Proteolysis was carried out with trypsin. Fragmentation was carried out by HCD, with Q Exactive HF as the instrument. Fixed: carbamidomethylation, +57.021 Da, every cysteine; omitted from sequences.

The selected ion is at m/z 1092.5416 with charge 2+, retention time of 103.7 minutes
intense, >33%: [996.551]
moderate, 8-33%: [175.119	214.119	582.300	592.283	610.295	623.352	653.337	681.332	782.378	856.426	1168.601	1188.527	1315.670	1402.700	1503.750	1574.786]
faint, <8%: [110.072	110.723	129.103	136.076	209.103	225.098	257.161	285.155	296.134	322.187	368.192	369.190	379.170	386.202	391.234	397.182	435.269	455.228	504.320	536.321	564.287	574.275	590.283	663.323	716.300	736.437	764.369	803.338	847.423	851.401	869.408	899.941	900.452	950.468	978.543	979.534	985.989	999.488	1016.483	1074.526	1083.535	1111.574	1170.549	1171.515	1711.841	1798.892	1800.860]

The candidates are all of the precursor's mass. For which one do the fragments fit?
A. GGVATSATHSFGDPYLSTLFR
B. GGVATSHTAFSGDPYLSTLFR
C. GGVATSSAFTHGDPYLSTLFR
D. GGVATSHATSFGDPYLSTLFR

D, which is GGVATSHATSFGDPYLSTLFR. In terms of matched b and y ions, the counts are 24 for A, 24 for B, 21 for C and 28 for D.

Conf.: 99%
Peak annotations: 110.072 imm H, 136.076 imm Y, 175.119 y1, 209.103 internal HA, 214.119 b3, 225.098 internal SH, 257.161 a4, 285.155 b4, 296.134 internal SHA, 322.187 y2, 368.192 b5-H2O, 386.202 b5, 397.182 internal ATSH, 435.269 y3, 455.228 b6-H2O, 536.321 y4, 582.300 a7, 592.283 b7-H2O, 610.295 b7, 623.352 y5, 653.337 a8, 663.323 b8-H2O, 681.332 b8, 736.437 y6, 764.369 b9-H2O, 782.378 b9, 847.423 y15-H2O^2+, 851.401 b10-H2O, 856.426 y15^2+, 869.408 b10, 899.941 y16^2+, 950.468 y17^2+, 978.543 y8-H2O, 979.534 y8-NH3, 985.989 y18^2+, 996.551 y8, 1016.483 b11, 1083.535 precursor-H2O^2+, 1111.574 y9, 1168.601 y10, 1188.527 b13, 1315.670 y11, 1402.700 y12, 1503.750 y13, 1574.786 y14, 1711.841 y15, 1798.892 y16